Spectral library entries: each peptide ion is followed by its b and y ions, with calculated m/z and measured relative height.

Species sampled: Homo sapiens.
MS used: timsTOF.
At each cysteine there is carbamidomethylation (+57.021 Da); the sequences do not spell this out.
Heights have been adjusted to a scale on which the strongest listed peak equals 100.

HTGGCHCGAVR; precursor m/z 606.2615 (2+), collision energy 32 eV
* 239.114:61 "b2"
* 274.187:100 "y2"
* 513.187:31 "b5"
* 699.336:42 "y6"
* 859.366:8 "y7"
* 916.388:44 "y8"
* 973.409:64 "y9"
* 1074.457:51 "y10"

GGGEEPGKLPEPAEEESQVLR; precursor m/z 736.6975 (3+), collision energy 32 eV
* 288.203:30 "y2"
* 301.114:93 "b4"
* 430.157:60 "b5"
* 515.330:23 "y4"
* 526.256:45 "b11++"
* 574.783:43 "b12++"
* 579.293:98 "y10++"
* 584.231:32 "b7"
* 602.362:47 "y5"
* 610.301:100 "b13++"
* 674.823:56 "b14++"
* 731.405:71 "y6"
* 739.344:44 "b15++"
* 748.883:57 "y13++"
* 825.410:99 "b9"
* 841.441:57 "y15++"
* 860.447:31 "y7"
* 889.968:34 "y16++"
* 922.463:15 "b10"
* 954.489:62 "y17++"
* 989.490:80 "y8"
* 1051.505:70 "b11"
* 1060.527:32 "y9"
* 1157.580:26 "y10"
* 1286.622:29 "y11"

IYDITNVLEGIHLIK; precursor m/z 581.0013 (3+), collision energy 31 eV
* 373.281:79 "y3"
* 392.182:49 "b3"
* 510.340:45 "y4"
* 623.424:80 "y5"
* 680.445:100 "y6"
* 720.356:93 "b6"
* 809.488:59 "y7"
* 922.572:69 "y8"
* 1021.640:27 "y9"
* 1135.683:53 "y10"